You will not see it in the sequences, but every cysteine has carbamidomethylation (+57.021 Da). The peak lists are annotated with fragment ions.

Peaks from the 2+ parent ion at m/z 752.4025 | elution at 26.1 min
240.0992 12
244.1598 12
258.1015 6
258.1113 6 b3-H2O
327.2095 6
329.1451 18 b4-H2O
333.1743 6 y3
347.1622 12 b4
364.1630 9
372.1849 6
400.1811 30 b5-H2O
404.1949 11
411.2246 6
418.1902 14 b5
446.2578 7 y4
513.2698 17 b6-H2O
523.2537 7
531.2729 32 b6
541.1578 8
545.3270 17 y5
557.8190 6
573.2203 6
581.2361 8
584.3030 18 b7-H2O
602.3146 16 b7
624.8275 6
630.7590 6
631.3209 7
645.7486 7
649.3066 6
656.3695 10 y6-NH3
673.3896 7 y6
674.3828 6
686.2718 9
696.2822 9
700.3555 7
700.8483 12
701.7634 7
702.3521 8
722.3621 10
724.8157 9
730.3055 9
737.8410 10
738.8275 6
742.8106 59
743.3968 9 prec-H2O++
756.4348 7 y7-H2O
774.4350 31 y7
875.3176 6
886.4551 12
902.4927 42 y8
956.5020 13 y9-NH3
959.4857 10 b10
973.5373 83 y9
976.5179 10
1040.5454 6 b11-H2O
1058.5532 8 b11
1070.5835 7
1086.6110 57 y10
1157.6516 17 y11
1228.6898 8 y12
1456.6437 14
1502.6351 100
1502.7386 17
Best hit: SSTAALAQTQVIEGK (99%)
PTMs: none | Formula: C63H110N18O24 | Calculated mass: 1502.7940 Da | Intensity explained: 52% | Cleavages seen: 10 of 14 | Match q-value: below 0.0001 | Protein match: Glyceraldehyde 3-phosphate dehydrogenase (CCNA_03358, A0A0H3CEP3) | Neutral mass: 1502.790 Da | Specificity: one end was not made by the enzyme | Order not shown by the fragments: S1-T3, E13-K15

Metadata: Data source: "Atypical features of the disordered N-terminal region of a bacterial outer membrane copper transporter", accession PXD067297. This sample is of Caulobacter vibrioides NA1000 origin. Experimental condition: strain: NA1000; medium: PYE. Proteins were proteolysed with trypsin. Instrument | timsTOF Pro.